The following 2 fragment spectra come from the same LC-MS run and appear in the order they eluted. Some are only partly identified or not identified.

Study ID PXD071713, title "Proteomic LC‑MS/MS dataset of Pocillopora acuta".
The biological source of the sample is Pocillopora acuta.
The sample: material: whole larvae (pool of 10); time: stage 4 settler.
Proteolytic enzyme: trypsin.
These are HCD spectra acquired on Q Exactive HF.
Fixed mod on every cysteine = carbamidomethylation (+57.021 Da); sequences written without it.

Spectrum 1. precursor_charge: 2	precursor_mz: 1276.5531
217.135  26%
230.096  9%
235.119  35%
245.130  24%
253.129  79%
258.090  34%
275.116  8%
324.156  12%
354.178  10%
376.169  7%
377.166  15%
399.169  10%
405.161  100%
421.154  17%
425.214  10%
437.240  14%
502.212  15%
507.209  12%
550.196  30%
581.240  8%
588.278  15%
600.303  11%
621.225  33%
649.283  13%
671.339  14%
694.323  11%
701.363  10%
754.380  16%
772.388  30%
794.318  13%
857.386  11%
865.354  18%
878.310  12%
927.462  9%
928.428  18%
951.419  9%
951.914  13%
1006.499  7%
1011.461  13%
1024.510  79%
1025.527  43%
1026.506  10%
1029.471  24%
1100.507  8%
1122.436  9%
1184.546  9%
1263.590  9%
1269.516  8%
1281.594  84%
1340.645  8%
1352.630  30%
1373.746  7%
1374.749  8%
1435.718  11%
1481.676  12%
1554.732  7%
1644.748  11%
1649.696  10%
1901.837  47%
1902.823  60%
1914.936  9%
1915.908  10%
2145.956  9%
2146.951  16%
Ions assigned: -
Suggested sequence: no confident match
Measured neutral mass: 2551.092 Da

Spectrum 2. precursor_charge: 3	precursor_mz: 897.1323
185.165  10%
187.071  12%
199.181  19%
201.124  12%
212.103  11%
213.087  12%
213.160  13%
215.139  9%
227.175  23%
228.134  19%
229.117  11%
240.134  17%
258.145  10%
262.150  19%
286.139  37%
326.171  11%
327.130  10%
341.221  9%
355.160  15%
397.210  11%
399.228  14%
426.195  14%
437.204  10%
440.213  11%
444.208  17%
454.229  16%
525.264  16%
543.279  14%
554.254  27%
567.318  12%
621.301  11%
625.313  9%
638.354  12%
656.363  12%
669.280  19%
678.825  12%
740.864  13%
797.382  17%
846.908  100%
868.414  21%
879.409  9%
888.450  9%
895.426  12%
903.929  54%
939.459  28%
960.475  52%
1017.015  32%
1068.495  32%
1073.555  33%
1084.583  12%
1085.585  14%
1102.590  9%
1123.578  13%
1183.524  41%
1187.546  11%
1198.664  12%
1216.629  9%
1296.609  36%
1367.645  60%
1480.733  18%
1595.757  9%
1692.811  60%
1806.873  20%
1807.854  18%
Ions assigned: -
Suggested sequence: no peptide assigned
Measured neutral mass: 2688.375 Da